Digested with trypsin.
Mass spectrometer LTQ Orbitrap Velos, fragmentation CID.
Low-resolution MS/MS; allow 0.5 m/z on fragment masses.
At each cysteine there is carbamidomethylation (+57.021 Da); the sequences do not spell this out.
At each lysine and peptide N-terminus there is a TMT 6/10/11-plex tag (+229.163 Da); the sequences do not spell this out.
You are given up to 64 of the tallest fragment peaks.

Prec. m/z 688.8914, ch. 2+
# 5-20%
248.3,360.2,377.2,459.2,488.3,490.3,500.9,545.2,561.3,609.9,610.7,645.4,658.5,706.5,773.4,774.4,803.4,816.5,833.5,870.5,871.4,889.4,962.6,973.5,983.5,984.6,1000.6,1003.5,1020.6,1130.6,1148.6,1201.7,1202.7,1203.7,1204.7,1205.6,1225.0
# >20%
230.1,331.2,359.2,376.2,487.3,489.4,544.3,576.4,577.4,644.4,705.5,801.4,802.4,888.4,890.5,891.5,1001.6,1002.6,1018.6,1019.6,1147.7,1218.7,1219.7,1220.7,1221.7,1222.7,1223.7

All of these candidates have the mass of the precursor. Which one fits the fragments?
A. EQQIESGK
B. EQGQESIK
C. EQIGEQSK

B, EQGQESIK. Matched ions (b and y): 6 for A, 13 for B and 6 for C.

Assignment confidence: 99%
Identified fragments:
576.4 → y3
376.2 → y1
359.2 → b1
801.4 → b5
890.5 → y6
1001.6 → b7
487.3 → b2
331.2 → a1
1018.6 → y7
489.4 → y2
888.4 → b6
1002.6 → b7 isotope
577.4 → y3 isotope
705.5 → y4
802.4 → b5 isotope
544.3 → b3
644.4 → a4
891.5 → y6 isotope
983.5 → b7-H2O
488.3 → b2 isotope
889.4 → b6 isotope
377.2 → y1 isotope
773.4 → a5
360.2 → b1 isotope
833.5 → y5
545.2 → b3 isotope
973.5 → a7
706.5 → y4 isotope
459.2 → a2
870.5 → b6-H2O
1000.6 → y7-H2O
984.6 → b7-H2O isotope
816.5 → y5-NH3
490.3 → y2 isotope
500.9 → y7-H2O²⁺